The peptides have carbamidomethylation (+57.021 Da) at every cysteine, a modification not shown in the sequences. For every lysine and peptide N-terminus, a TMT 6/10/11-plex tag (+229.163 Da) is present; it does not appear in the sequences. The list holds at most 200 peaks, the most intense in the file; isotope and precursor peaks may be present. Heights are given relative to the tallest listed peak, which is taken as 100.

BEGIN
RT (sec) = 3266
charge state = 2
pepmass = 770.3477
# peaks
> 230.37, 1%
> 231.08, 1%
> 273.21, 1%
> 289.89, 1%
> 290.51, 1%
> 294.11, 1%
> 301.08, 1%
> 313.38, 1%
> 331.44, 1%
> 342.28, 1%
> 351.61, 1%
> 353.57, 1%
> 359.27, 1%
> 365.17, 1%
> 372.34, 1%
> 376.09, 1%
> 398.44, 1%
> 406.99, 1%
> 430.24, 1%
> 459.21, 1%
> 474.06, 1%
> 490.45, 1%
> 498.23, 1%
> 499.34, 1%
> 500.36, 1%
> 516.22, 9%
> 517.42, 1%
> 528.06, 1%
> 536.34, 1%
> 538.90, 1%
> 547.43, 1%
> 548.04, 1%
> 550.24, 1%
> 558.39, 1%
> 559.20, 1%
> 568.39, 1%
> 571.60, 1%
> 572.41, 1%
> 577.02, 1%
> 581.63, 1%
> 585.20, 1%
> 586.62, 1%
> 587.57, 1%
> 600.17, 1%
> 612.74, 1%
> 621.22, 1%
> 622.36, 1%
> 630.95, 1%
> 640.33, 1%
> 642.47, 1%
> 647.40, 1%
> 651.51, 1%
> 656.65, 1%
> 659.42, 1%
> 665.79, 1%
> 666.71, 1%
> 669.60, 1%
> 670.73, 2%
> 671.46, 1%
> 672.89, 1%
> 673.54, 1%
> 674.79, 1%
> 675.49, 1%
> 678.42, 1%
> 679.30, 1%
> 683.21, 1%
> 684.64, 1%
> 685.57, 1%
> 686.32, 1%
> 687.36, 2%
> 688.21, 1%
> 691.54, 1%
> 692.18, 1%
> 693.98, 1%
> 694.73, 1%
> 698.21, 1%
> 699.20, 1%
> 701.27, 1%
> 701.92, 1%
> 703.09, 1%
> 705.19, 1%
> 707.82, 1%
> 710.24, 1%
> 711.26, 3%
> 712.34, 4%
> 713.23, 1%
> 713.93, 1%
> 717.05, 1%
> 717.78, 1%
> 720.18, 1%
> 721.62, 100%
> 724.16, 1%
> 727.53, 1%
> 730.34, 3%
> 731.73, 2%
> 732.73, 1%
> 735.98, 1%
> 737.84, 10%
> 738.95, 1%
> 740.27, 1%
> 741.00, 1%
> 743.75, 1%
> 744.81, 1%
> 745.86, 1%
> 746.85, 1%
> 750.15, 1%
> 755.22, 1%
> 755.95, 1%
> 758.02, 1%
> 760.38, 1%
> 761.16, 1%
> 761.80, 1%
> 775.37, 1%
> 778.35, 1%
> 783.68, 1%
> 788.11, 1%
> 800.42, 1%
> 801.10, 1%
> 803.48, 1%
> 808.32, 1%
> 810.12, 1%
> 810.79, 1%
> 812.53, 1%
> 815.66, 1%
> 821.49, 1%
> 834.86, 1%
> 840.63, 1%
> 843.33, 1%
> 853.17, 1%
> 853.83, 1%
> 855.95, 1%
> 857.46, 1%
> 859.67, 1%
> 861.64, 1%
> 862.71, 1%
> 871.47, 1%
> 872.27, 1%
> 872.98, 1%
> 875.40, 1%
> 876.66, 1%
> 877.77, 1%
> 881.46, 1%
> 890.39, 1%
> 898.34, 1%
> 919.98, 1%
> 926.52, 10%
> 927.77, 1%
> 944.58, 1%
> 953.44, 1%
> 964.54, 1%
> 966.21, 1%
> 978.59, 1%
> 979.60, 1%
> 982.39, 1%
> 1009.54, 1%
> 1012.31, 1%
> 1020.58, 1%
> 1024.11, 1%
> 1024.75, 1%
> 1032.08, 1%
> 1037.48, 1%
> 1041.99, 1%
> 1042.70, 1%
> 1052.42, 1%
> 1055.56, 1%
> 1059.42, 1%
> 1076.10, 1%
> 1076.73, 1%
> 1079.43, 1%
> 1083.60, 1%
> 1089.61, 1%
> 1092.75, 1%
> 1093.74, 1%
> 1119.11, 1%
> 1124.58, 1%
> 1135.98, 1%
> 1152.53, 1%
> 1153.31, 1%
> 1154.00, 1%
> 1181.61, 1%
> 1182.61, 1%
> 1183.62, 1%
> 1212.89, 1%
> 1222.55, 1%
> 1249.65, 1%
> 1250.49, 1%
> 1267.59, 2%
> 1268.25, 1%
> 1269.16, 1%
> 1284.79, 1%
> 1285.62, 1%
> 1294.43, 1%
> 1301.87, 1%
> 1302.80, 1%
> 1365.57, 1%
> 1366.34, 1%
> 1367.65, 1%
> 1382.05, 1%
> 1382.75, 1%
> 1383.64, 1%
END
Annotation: y4 at 516.22, b7-98 at 926.52, precursor-98(2+) at 721.62, y4 iso1 at 517.42
Match: EAQELGS[Phospho]PEDR (fairly high, 90%)
Calculated monoisotopic mass: 1538.6817 Da
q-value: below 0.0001
Taxon: Mus musculus
Measured neutral mass: 1538.681 Da
Order not shown by the fragments: E1-S7, P8-R11

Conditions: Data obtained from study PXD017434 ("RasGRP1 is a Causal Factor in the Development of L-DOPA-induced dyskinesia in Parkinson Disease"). Species: Mus musculus. The study asks how striatal RasGRP1 contributes to L-DOPA-induced dyskinesia in a 6-hydroxydopamine lesioned mouse model of Parkinson disease. Striatum from wild type and RasGRP1 knockout mice treated with L-DOPA was analysed by TMT-labelled phosphoproteomics, with both genotypes multiplexed in each plex. Recorded for this sample: material: striatum; treatment: L-DOPA; extract: phosphopeptide enrichment (Fe-NTA). Proteolysis: trypsin. Peptides were fragmented with CID and the spectra were recorded on Orbitrap Fusion. Low-resolution MS/MS; allow 0.5 m/z on fragment masses.